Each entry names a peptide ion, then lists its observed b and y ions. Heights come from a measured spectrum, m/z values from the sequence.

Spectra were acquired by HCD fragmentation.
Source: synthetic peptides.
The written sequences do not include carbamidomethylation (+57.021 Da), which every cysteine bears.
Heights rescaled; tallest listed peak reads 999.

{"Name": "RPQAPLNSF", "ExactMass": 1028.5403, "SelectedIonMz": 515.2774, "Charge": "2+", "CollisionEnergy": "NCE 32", "ions": [[166.086, 582, "y(1)"], [227.132, 41, "b(4) 2+"], [253.118, 552, "y(2)"], [254.161, 131, "b(2)"], [275.658, 265, "b(5) 2+"], [332.200, 19, "b(6) 2+"], [367.161, 34, "y(3)"], [382.220, 138, "b(3)"], [389.222, 55, "b(7) 2+"], [432.738, 168, "b(8) 2+"], [453.257, 861, "b(4)"], [550.310, 56, "b(5)"], [577.298, 55, "y(5)"], [648.335, 11, "y(6)"], [663.394, 999, "b(6)"], [777.437, 984, "b(7)"], [864.469, 256, "b(8)"]]}

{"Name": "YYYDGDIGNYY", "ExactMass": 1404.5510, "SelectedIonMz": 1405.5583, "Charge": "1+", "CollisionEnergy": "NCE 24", "ions": [[327.134, 53, "b(2)"], [345.145, 40, "y(2)"], [490.197, 24, "b(3)"], [516.209, 29, "y(4)"], [605.224, 78, "b(4)"], [629.293, 283, "y(5)"], [662.246, 35, "b(5)"], [744.320, 58, "y(6)"], [777.273, 410, "b(6)"], [801.341, 193, "y(7)"], [890.357, 788, "b(7)"], [916.368, 180, "y(8)"], [947.378, 240, "b(8)"], [1061.421, 596, "b(9)"], [1079.432, 354, "y(9)"], [1224.484, 999, "b(10)"], [1242.495, 36, "y(10)"]]}

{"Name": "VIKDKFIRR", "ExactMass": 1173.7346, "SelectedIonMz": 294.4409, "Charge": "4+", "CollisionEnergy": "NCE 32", "ions": [[175.119, 807, "y(1)"], [222.656, 28, "y(3) 2+"], [296.190, 144, "y(4) 2+"], [331.220, 53, "y(2)"], [360.237, 999, "y(5) 2+"], [417.751, 573, "y(6) 2+"], [444.304, 60, "y(3)"], [481.798, 552, "y(7) 2+"], [591.373, 112, "y(4)"], [719.468, 44, "y(5)"], [834.494, 22, "y(6)"]]}

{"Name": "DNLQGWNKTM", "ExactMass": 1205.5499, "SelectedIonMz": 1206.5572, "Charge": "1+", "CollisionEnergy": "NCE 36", "ions": [[150.058, 9, "y(1)"], [230.077, 999, "b(2)"], [251.106, 52, "y(2)"], [343.161, 569, "b(3)"], [379.201, 321, "y(3)"], [471.220, 159, "b(4)"], [493.244, 251, "y(4)"], [528.241, 452, "b(5)"], [679.323, 108, "y(5)"], [714.321, 144, "b(6)"], [736.345, 238, "y(6)"], [828.363, 82, "b(7)"], [864.403, 46, "y(7)"], [956.458, 19, "b(8)"], [977.487, 55, "y(8)"], [1057.506, 171, "b(9)"], [1091.530, 40, "y(9)"]]}

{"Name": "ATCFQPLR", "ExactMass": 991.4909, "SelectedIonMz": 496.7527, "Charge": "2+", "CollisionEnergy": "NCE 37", "ions": [[173.092, 166, "b(2)"], [175.119, 466, "y(1)"], [288.203, 41, "y(2)"], [333.123, 48, "b(3)"], [385.256, 999, "y(3)"], [410.710, 28, "y(6) 2+"], [513.314, 395, "y(4)"], [660.383, 919, "y(5)"], [820.413, 658, "y(6)"], [921.461, 30, "y(7)"]]}

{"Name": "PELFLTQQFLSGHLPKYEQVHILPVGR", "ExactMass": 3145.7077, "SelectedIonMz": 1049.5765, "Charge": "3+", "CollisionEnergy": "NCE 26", "ions": [[175.119, 83, "y(1)"], [227.103, 848, "b(2)"], [232.140, 59, "y(2)"], [340.187, 999, "b(3)"], [428.262, 628, "y(4)"], [487.255, 635, "b(4)"], [541.346, 421, "y(5)"], [600.339, 493, "b(5)"], [654.430, 232, "y(6)"], [701.387, 183, "b(6)"], [749.888, 133, "b(13) 2+"], [768.438, 939, "y(13) 2+"], [791.489, 442, "y(7)"], [806.430, 83, "b(14) 2+"], [824.980, 248, "y(14) 2+"], [829.445, 144, "b(7)"], [890.557, 101, "y(8)"], [893.510, 97, "y(15) 2+"], [919.004, 54, "b(16) 2+"], [922.021, 255, "y(16) 2+"], [957.504, 222, "b(8)"], [965.536, 413, "y(17) 2+"], [1000.536, 74, "b(17) 2+"], [1022.079, 300, "y(18) 2+"], [1095.613, 358, "y(19) 2+"], [1104.572, 136, "b(9)"], [1129.086, 64, "b(19) 2+"], [1147.658, 96, "y(10)"], [1159.642, 241, "y(20) 2+"], [1178.620, 155, "b(20) 2+"], [1217.656, 88, "b(10)"], [1223.671, 305, "y(21) 2+"], [1274.195, 612, "y(22) 2+"], [1303.692, 133, "b(22) 2+"], [1304.688, 185, "b(11)"], [1310.722, 97, "y(11)"], [1330.737, 339, "y(23) 2+"], [1361.710, 120, "b(12)"], [1404.271, 255, "y(24) 2+"], [1460.813, 101, "y(25) 2+"], [1498.769, 107, "b(13)"], [1535.869, 394, "y(13)"], [1611.853, 186, "b(14)"]]}

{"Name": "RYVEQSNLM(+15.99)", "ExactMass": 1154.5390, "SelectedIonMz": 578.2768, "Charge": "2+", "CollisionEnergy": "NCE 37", "ions": [[166.053, 999, "y(1)"], [274.645, 8, "b(4) 2+"], [279.137, 196, "y(2)"], [320.172, 51, "b(2)"], [338.674, 14, "b(5) 2+"], [419.240, 214, "b(3)"], [495.754, 34, "b(8) 2+"], [548.283, 431, "b(4)"], [676.341, 237, "b(5)"], [763.373, 159, "b(6)"], [877.416, 768, "b(7)"], [990.500, 107, "b(8)"]]}

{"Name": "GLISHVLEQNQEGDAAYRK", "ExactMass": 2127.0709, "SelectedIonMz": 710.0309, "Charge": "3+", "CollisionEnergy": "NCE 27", "ions": [[147.113, 229, "y(1)"], [171.113, 291, "b(2)"], [284.197, 156, "b(3)"], [304.679, 227, "y(5) 2+"], [390.704, 185, "y(7) 2+"], [508.288, 150, "b(5)"], [519.254, 134, "y(9) 2+"], [537.314, 200, "y(4)"], [546.296, 302, "b(10) 2+"], [576.276, 211, "y(10) 2+"], [607.356, 300, "b(6)"], [608.352, 369, "y(5)"], [610.325, 333, "b(11) 2+"], [640.305, 121, "y(11) 2+"], [674.846, 260, "b(12) 2+"], [704.826, 218, "y(12) 2+"], [720.440, 243, "b(7)"], [723.378, 203, "y(6)"], [761.368, 556, "y(13) 2+"], [780.400, 999, "y(7)"], [810.902, 411, "y(14) 2+"], [849.483, 402, "b(8)"], [879.432, 353, "y(15) 2+"], [909.442, 691, "y(8)"], [922.948, 564, "y(16) 2+"], [977.541, 359, "b(9)"], [1037.501, 147, "y(9)"], [1091.584, 188, "b(10)"]]}

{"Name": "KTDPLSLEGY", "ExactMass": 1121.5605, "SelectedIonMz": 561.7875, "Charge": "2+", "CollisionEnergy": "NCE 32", "ions": [[182.081, 999, "y(1)"], [230.150, 17, "b(2)"], [239.103, 781, "y(2)"], [321.676, 7, "b(6) 2+"], [345.177, 216, "b(3)"], [368.145, 57, "y(3)"], [442.230, 17, "b(4)"], [442.740, 12, "b(8) 2+"], [471.251, 8, "b(9) 2+"], [481.229, 22, "y(4)"], [555.314, 180, "b(5)"], [568.261, 22, "y(5)"], [642.346, 272, "b(6)"], [755.430, 368, "b(7)"], [778.398, 46, "y(7)"], [884.472, 379, "b(8)"], [941.494, 216, "b(9)"]]}

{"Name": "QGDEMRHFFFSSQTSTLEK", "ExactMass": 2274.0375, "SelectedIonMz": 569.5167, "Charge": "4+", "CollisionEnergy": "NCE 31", "ions": [[147.113, 374, "y(1)"], [186.087, 24, "b(2)"], [276.155, 283, "y(2)"], [389.239, 264, "y(3)"], [427.682, 105, "b(7) 2+"], [490.287, 411, "y(4)"], [501.217, 420, "b(8) 2+"], [564.283, 26, "y(10) 2+"], [574.751, 390, "b(9) 2+"], [577.319, 811, "y(5)"], [648.285, 193, "b(10) 2+"], [678.367, 999, "y(6)"], [691.801, 145, "b(11) 2+"], [717.298, 286, "b(6)"], [735.317, 252, "b(12) 2+"], [799.346, 36, "b(13) 2+"], [806.425, 153, "y(7)"], [854.357, 121, "b(7)"], [893.457, 116, "y(8)"], [980.490, 26, "y(9)"], [1001.426, 29, "b(8)"]]}

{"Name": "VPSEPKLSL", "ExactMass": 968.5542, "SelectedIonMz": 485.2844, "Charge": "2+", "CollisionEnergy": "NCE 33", "ions": [[132.102, 54, "y(1)"], [197.128, 83, "b(2)"], [219.134, 138, "y(2)"], [279.186, 9, "y(5) 2+"], [284.160, 13, "b(3)"], [332.218, 15, "y(3)"], [376.221, 2, "b(7) 2+"], [413.203, 25, "b(4)"], [419.737, 5, "b(8) 2+"], [435.750, 999, "y(8) 2+"], [460.313, 28, "y(4)"], [557.366, 435, "y(5)"], [638.351, 11, "b(6)"], [686.408, 62, "y(6)"], [751.435, 11, "b(7)"], [773.440, 217, "y(7)"], [838.467, 5, "b(8)"], [870.493, 92, "y(8)"]]}

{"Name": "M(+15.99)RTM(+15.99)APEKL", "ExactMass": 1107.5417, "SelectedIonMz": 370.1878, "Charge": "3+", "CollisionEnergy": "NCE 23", "ions": [[132.102, 50, "y(1)"], [152.576, 11, "b(2) 2+"], [203.099, 26, "b(3) 2+"], [243.650, 309, "y(4) 2+"], [260.197, 243, "y(2)"], [276.617, 494, "b(4) 2+"], [279.168, 18, "y(5) 2+"], [304.144, 52, "b(2)"], [312.136, 53, "b(5) 2+"], [352.686, 15, "y(6) 2+"], [389.239, 62, "y(3)"], [403.210, 29, "y(7) 2+"], [405.191, 180, "b(3)"], [481.260, 54, "y(8) 2+"], [486.292, 999, "y(4)"], [489.231, 27, "b(8) 2+"], [552.227, 351, "b(4)"], [557.329, 198, "y(5)"], [623.264, 113, "b(5)"], [704.365, 8, "y(6)"], [805.412, 13, "y(7)"], [849.359, 23, "b(7)"]]}

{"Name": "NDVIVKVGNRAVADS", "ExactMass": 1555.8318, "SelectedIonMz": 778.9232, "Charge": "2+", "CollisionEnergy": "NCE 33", "ions": [[221.077, 17, "y(2)"], [230.077, 472, "b(2)"], [292.114, 8, "y(3)"], [329.146, 999, "b(3)"], [442.230, 299, "b(4)"], [508.778, 65, "y(10) 2+"], [541.298, 55, "b(5)"], [548.317, 11, "b(10) 2+"], [558.312, 48, "y(11) 2+"], [583.836, 9, "b(11) 2+"], [614.854, 33, "y(12) 2+"], [618.321, 13, "y(6)"], [633.370, 28, "b(12) 2+"], [664.388, 71, "y(13) 2+"], [668.888, 9, "b(13) 2+"], [669.393, 22, "b(6)"], [721.902, 8, "y(14) 2+"], [726.402, 81, "b(14) 2+"], [732.363, 36, "y(7)"], [768.461, 60, "b(7)"], [789.385, 346, "y(8)"], [825.483, 13, "b(8)"], [888.453, 361, "y(9)"], [1016.548, 402, "y(10)"], [1115.617, 384, "y(11)"], [1166.664, 8, "b(11)"], [1228.701, 166, "y(12)"], [1327.769, 12, "y(13)"]]}

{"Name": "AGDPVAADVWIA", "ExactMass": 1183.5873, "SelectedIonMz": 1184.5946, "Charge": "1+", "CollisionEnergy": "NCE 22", "ions": [[389.218, 15, "y(3)"], [440.214, 26, "b(5)"], [511.251, 62, "b(6)"], [582.288, 178, "b(7)"], [674.351, 28, "y(6)"], [697.315, 202, "b(8)"], [745.388, 54, "y(7)"], [796.384, 937, "b(9)"], [941.509, 60, "y(9)"], [982.463, 923, "b(10)"], [1095.547, 999, "b(11)"]]}